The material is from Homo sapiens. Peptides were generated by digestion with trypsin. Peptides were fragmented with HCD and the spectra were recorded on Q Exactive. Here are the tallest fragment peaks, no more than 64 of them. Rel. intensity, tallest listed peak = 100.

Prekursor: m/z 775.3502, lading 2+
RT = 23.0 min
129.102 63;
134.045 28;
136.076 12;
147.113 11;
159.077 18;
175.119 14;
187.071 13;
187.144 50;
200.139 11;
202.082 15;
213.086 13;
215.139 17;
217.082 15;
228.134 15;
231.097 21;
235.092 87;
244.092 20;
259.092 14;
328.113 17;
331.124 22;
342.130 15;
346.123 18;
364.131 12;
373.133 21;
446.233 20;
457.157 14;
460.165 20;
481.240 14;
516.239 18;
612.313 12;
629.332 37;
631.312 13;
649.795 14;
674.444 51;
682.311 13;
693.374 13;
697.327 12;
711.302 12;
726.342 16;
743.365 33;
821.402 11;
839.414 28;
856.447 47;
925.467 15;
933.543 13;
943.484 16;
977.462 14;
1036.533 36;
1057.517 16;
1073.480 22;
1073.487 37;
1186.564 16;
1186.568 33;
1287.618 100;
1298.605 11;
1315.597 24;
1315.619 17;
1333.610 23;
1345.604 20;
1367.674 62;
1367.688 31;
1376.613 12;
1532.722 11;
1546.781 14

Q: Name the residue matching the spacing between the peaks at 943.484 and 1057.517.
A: The gap is 114.033, which matches asparagine (N), residue mass 114.043.

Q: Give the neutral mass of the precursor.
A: 1548.686 Da = 2 × (m/z − 1.00728).

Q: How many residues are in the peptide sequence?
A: Residues: 14.

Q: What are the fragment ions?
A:
m/z 134.045: y(1)
m/z 159.077: a(2)
m/z 187.071: b(2)
m/z 217.082: y(2)-18
m/z 235.092: y(2)
m/z 331.124: internal-SNE
m/z 346.123: y(3)-18
m/z 364.131: y(3)
m/z 373.133: internal-NEE
m/z 460.165: internal-SNEE
m/z 516.239: b(5)
m/z 629.332: b(6)
m/z 649.795: b(12)-17^2
m/z 682.311: y(12)^2
m/z 726.342: b(7)-17
m/z 743.365: b(7)
m/z 839.414: b(8)-17
m/z 856.447: b(8)
m/z 925.467: b(9)-18
m/z 943.484: b(9)
m/z 1057.517: b(10)
m/z 1186.568: b(11)
m/z 1287.618: a(12)
m/z 1315.619: b(12)
m/z 1345.604: y(12)-18

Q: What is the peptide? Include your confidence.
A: {"DASKNLNLSNEETD": "99%"}

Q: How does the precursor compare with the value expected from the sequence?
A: The error is -2.9 ppm, given a calculated m/z of 775.3525.

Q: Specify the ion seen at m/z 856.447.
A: The identity of the m/z 856.447 peak is b(8): the first 8 residues (DASKNLNL), charge 1+.